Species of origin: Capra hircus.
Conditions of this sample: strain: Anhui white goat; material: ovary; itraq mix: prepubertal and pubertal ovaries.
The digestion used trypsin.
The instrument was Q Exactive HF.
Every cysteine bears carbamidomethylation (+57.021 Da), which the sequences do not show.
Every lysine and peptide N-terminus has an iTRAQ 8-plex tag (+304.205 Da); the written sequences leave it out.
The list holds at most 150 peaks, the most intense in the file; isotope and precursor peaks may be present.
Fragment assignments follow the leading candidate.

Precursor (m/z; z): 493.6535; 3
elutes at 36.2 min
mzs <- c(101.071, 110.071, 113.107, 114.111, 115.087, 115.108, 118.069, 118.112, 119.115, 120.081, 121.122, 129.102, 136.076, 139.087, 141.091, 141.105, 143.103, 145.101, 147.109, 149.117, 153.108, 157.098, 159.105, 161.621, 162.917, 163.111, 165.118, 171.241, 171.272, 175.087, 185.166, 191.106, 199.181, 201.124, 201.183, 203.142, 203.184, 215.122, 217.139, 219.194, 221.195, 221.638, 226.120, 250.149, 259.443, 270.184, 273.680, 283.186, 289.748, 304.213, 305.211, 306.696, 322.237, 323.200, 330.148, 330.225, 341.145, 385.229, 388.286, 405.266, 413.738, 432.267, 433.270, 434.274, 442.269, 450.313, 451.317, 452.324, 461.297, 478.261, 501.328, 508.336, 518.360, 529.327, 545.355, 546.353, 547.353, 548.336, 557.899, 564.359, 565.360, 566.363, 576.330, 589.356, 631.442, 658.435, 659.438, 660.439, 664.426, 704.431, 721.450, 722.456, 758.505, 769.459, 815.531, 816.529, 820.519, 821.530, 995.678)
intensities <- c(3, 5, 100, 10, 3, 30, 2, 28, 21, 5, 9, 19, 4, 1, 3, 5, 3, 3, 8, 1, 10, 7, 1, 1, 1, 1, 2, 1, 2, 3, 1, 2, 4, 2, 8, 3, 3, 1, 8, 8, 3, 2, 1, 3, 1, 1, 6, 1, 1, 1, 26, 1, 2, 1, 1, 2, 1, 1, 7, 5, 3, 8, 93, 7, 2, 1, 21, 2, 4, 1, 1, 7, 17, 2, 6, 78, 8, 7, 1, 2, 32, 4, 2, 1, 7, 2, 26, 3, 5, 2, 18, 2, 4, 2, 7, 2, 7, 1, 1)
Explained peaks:
mz,ion
451.317,y(1)
565.360,y(2)
283.186,y(2)^2+
664.426,y(3)
721.450,y(4)
820.519,y(5)
433.270,b(1)
546.353,b(2)
659.438,b(3)
758.505,b(4)
815.531,b(5)
547.353,y(2)-H2O
548.336,y(2)-NH3
529.327,b(2)-NH3
518.360,a(2)
631.442,a(3)
129.102,int VG-CO
157.098,int VG
101.071,immonium Q
305.211,cleaved tag
113.107,reporter ion
114.111,reporter ion
115.108,reporter ion
118.112,reporter ion
119.115,reporter ion
121.122,reporter ion
434.274,b(1) M+1
452.324,y(1) M+1
566.363,y(2) M+1
660.439,b(3) M+1
722.456,y(4) M+1
816.529,b(5) M+1
Peptide matches:
1. QLIVGVNK - 95%
Modified residues: only the fixed ones; Mass error: -3.7 ppm; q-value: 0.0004; Precursor neutral mass: 1477.939 Da; Order not fixed by the main ion series: none